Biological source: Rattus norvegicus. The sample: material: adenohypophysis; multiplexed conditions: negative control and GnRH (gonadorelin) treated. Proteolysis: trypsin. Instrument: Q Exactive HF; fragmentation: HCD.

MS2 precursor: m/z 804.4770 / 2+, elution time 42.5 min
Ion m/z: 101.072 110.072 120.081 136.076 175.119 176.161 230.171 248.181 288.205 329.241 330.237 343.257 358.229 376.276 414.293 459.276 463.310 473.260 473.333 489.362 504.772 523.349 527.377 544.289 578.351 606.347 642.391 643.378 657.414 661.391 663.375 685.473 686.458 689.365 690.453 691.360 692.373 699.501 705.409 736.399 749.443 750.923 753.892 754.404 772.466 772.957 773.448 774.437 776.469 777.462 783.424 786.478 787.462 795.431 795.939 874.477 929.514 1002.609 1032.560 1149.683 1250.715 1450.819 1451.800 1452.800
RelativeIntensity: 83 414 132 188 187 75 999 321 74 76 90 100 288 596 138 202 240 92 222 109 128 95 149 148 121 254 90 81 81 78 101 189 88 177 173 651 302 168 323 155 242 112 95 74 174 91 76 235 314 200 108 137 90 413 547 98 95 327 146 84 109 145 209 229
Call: (+229.16)-QTFPTELVSK(+229.16), probable, 95%
Elemental formula: C68[13C]8H124N14[15N]2O21
Mass error: +3.6 ppm
Explained intensity: 28%
Protein: Telomere-associated protein RIF1 (Rif1, A0A8I6AHX2)
Position in protein: 126-135
Species: Rattus norvegicus
Matched peaks:
* 230.171 = tag ion
* 376.276 = y1
* 1002.609 = y7
* 358.229 = b1
* 606.347 = b3
* 463.310 = y2
* 459.276 = b2
* 120.081 = immonium F
* 578.351 = a3
* 1250.715 = y9
* 330.237 = a1
* 1149.683 = y8
* 101.072 = immonium Q